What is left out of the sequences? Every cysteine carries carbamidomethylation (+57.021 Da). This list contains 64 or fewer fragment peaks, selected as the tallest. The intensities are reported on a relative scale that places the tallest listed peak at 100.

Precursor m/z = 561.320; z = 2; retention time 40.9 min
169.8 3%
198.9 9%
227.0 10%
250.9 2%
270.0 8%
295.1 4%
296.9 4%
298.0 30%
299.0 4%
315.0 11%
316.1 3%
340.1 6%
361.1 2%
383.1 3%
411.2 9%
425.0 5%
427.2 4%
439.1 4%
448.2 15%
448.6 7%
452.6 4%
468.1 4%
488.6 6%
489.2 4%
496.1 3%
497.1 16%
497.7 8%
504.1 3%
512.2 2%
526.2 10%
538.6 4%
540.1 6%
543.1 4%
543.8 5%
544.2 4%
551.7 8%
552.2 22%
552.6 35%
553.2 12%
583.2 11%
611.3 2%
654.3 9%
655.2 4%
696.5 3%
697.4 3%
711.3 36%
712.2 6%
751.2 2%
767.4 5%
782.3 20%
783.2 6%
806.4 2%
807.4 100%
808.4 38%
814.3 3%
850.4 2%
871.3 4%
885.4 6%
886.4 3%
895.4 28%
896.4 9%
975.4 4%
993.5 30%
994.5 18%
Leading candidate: LIIAGGTAYSR, probability 98%
Modifications: none
Chemical formula: C50H84N14O15
Bonds covered: 6 of 10
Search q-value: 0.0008
Measured neutral mass: 1120.625 Da
Peak labels: {"b2": 227.0, "b3": 340.1, "b4": 411.2, "y3": 425.0, "y9++": 448.2, "y4": 496.1, "parent-H2O++": 552.6, "y6": 654.3, "y6 isotope": 655.2, "b8": 697.4, "y7": 711.3, "y7 isotope": 712.2, "y8": 782.3, "y8 isotope": 783.2, "y9": 895.4, "y9 isotope": 896.4}

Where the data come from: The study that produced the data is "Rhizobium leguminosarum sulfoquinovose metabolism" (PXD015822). Sample source (organism): Rhizobium cf. leguminosarum. The sample: material: whole cell lysate; treatment: sulfoquinovose. The protease here was trypsin. Data were collected with CID fragmentation on LTQ Orbitrap Elite. The fragment scans are low resolution (about ±0.5 m/z).